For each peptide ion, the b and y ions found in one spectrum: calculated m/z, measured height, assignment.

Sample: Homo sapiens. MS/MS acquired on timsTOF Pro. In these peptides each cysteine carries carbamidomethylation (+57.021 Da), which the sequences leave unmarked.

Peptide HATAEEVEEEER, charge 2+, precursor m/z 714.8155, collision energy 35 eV
209.103	68	b2+
304.162	15	y2+
310.151	100	b3+
381.188	60	b4+
433.204	63	y3+
510.231	26	b5+
562.247	84	y4+
738.342	43	b7+
790.358	24	y6+
867.384	15	b8+
919.400	66	y7+
1048.443	90	y8+
1119.480	92	y9+
1125.469	53	b10+
1220.528	77	y10+
1254.512	11	b11+
1291.565	28	y11+

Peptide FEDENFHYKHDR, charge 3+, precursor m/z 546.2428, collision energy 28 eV
392.145	86	b3+
501.749	70	y7++
555.300	95	y4+
558.770	91	y8++
623.292	100	y9++
635.231	99	b5+
674.291	87	b10++
680.805	93	y10++
718.363	95	y5+
745.326	55	y11++
855.422	83	y6+

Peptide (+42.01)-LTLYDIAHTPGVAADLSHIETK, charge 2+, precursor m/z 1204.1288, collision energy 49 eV
377.203	39	y3+
490.287	43	y4+
533.297	100	b4+
627.346	22	y5+
648.324	38	b5+
761.408	29	b6+
827.462	33	y7+
832.445	34	b7+
969.504	36	b8+
1070.552	18	b9+
1084.563	45	y10+
1337.706	40	y13+
1438.754	11	y14+
1580.796	8	b15+

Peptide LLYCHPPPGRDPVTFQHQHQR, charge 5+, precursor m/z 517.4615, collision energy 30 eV
353.181	44	y5++
417.210	34	y6++
440.236	46	y3+
490.744	32	y7++
518.258	61	b9++
541.268	7	y8++
568.295	100	y4+
639.329	18	y10++
653.822	35	b11++
687.328	15	b5+
705.354	45	y5+
802.406	47	b14++
833.413	26	y6+
851.930	75	y14++
900.456	37	y15++
980.481	22	y7+
1081.529	55	y8+
1277.650	13	y10+

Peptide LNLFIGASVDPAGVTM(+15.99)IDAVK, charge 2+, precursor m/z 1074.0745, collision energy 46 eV
228.134	20	b2+
341.218	29	b3+
432.245	58	y4+
488.287	100	b4+
545.329	8	y5+
601.371	29	b5+
658.392	46	b6+
692.365	10	y6+
729.429	61	b7+
793.412	32	y7+
816.461	27	b8+
892.481	9	y8+
915.530	16	b9+
949.502	66	y9+
1030.557	9	b10+
1117.592	78	y11+
1232.619	9	y12+
1418.720	32	y14+
1489.757	48	y15+
1546.778	29	y16+

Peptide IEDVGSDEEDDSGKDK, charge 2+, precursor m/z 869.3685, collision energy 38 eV
243.134	86	b2+
262.140	77	y2+
358.161	20	b3+
390.235	15	y3+
447.256	42	y4+
457.229	92	b4+
514.251	61	b5+
534.288	85	y5+
601.283	58	b6+
649.315	52	y6+
716.310	45	b7+
764.342	68	y7+
893.385	70	y8+
1022.427	100	y9+
1089.422	15	b10+
1224.486	17	y11+
1281.508	39	y12+
1291.481	33	b12+
1495.603	42	y14+

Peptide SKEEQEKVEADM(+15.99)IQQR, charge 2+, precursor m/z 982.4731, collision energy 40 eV
544.320	88	y4+
691.356	68	y5+
731.321	96	b6+
859.416	70	b7+
958.484	23	b8+
1006.462	37	y8+
1087.527	100	b9+
1105.531	93	y9+
1233.626	72	y10+

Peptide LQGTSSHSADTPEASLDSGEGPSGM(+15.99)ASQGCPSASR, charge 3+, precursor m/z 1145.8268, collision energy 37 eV
517.273	77	y5+
733.312	59	y15++
734.325	100	y7+
862.384	44	y8+
985.932	94	b20++
1208.514	75	b25++
1224.510	12	y12+
1226.521	40	y25++

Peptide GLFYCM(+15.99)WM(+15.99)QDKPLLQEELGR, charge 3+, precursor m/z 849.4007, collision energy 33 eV
318.181	48	b3+
422.730	43	y7++
481.245	58	b4+
527.798	52	y9++
603.310	30	y5+
649.359	100	y11++
713.388	62	y12++
731.368	9	y6+
786.906	71	y13++
844.452	36	y7+
851.875	57	b13++
879.946	48	y14++
908.417	41	b14++
953.464	88	y15++
957.536	44	y8+
1033.479	26	y16++
1054.589	41	y9+
1101.489	55	b17++
1115.010	93	y17++
1188.545	20	y18++

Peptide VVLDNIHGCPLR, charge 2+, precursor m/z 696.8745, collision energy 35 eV
199.144	30	b2+
385.256	22	y3+
427.255	29	b4+
541.298	24	b5+
545.286	29	y4+
602.308	41	y5+
654.382	38	b6+
739.367	100	y6+
791.441	39	b7+
848.462	4	b8+
852.451	33	y7+
966.494	19	y8+
1008.493	25	b9+
1081.521	17	y9+
1105.546	8	b10+
1194.605	24	y10+
1218.630	27	b11+
1293.673	4	y11+

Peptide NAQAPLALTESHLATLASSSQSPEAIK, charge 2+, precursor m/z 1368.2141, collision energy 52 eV
557.329	70	y5+
595.320	51	b6+
644.361	67	y6+
666.357	100	b7+
880.489	32	b9+
1033.516	47	y10+
1104.553	44	y11+
1389.722	41	y14+
1417.743	23	b14+